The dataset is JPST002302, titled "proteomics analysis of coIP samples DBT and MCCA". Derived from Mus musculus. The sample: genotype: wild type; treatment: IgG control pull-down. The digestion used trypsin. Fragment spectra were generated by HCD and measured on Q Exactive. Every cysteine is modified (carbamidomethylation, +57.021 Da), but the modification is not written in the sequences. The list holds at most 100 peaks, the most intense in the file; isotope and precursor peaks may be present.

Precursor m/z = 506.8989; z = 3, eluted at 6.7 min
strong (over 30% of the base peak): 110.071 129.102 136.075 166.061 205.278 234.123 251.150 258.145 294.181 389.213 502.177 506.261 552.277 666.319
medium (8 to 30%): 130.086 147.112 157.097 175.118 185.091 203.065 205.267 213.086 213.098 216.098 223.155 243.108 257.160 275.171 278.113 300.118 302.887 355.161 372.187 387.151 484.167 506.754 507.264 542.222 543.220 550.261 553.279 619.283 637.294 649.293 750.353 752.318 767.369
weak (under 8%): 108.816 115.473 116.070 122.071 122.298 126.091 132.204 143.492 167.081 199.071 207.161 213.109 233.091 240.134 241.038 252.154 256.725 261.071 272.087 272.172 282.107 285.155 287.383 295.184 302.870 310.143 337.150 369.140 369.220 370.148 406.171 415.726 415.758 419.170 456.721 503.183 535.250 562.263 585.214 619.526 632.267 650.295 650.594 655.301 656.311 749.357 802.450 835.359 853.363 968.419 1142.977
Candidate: IHPSDSDTNYNQK
Probability correct: 0.99
Modifications: none; Elemental formula: C63H95N19O25; Calculated monoisotopic mass: 1517.6746 Da; Explained intensity: 55%; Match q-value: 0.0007; Observed mass: 1517.675 Da; Order not shown by the fragments: I1-H2, P3-D5
Peak annotations:
immonium H: 110.071
y1-H2O: 129.102
y1-NH3: 130.086
immonium Y: 136.075
y1: 147.112
internal PS-CO: 157.097
internal PS-H2O: 167.081
internal PS: 185.091
internal SD: 203.065
internal TN: 216.098
a2: 223.155
internal NQ: 243.108
b2: 251.150
b2 isotope: 252.154
y2-H2O: 257.160
y2-NH3: 258.145
y2: 275.171
internal NY: 278.113
internal PSD-H2O: 282.107
internal PSD: 300.118
b6-H2O++: 310.143
y3-NH3: 372.187
internal PSDS: 387.151
y3: 389.213
internal YNQ: 406.171
internal PSDSD: 502.177
internal PSDSD isotope: 503.183
y4-NH3: 535.250
b5: 550.261
y4: 552.277
y4 isotope: 553.279
b6-H2O: 619.283
b6: 637.294
y5-NH3: 649.293
y5-NH3 isotope: 650.295
y5: 666.319
y6-H2O: 749.357
b7: 752.318
y6: 767.369
b8-H2O: 835.359
b8: 853.363